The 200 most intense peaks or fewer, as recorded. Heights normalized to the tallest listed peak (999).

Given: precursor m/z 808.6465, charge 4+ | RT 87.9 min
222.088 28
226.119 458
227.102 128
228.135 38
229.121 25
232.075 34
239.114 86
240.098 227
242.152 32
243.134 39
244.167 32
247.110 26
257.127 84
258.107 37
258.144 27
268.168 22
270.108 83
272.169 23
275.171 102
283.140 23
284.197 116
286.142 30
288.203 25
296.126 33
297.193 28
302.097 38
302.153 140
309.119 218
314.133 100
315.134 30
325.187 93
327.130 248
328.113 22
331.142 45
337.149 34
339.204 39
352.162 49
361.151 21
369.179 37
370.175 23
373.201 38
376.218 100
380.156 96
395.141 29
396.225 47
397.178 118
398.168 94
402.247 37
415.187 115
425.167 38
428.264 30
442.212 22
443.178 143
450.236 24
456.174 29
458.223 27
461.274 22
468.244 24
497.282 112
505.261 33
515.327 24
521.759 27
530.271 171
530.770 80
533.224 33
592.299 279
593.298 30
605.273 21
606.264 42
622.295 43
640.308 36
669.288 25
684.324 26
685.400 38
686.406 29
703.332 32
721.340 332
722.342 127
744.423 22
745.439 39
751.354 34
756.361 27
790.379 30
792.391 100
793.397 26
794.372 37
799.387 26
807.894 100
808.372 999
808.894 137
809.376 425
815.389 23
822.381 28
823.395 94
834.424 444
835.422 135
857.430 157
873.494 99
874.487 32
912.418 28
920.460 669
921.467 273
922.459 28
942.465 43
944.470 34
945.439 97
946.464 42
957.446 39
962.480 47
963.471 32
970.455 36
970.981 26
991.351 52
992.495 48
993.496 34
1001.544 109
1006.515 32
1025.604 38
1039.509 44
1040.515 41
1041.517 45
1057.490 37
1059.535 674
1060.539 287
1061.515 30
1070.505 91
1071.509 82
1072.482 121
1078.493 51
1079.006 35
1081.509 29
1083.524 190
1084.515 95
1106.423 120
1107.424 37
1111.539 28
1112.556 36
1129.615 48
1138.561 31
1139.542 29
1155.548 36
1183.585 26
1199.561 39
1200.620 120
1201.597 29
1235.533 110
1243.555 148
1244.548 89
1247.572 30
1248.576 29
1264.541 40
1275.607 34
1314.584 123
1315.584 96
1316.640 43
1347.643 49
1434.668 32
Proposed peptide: QQSAPQVAVNGHRDLEPESEPQLESETAGK (probable)
Modifications: none | Molecular formula: C134H215N41O52 | Intensity explained: 45% | Species: Homo sapiens | Precursor neutral mass: 3230.557 Da | Order not fixed by the main ion series: P5-Q6, V7-E16, P17-E18, S19-E20, A28-K30
Annotation: y3 275.17; y4 376.22; y5 505.26; y6 592.30; y7 721.34; y8 834.42; y9 962.48; y10 1059.54; y10++ 530.27; y12 1275.61; y14++ 751.35; y27+++ 963.47; y28+++ 992.50; b2 257.13; b4 415.19; b6 640.31; b22++ 1199.56; y3-NH3 258.14; y7-H2O 703.33; y7-H2O++ 352.16; y9-H2O 944.47; y9-NH3 945.44; y10-H2O 1041.52; y10-NH3++ 521.76; b2-H2O 239.11; b2-NH3 240.10; b3-NH3 327.13; b4-H2O 397.18; b4-NH3 398.17; b6-H2O 622.30; b8-H2O 792.39; b10-NH3 1006.52; b16-NH3++ 857.43; b18-NH3++ 970.46; b20-NH3++ 1078.49; int(PQ) 226.12; int(EP) 227.10; int(QV) 228.14; int(QL) 242.15; int(LE) 243.13; int(PES-H2O) 296.13; int(PES) 314.13; int(PQV) 325.19; int(PQL) 339.20; int(APQV) 396.23; int(EPES) 443.18; int(QLES) 458.22; int(EPQL) 468.24; int(PQLESE) 684.32; int(PES) 13C 315.13; y10++ 13C 530.77; y6 13C 593.30; y7 13C 722.34; b8-H2O 13C 793.40; y8 13C 835.42; y10 13C 1060.54

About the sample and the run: Organism of origin: Homo sapiens. Sample details: material: cell line; strain: CAOV3. For digestion, trypsin was used. The technique used to fragment the peptides was HCD.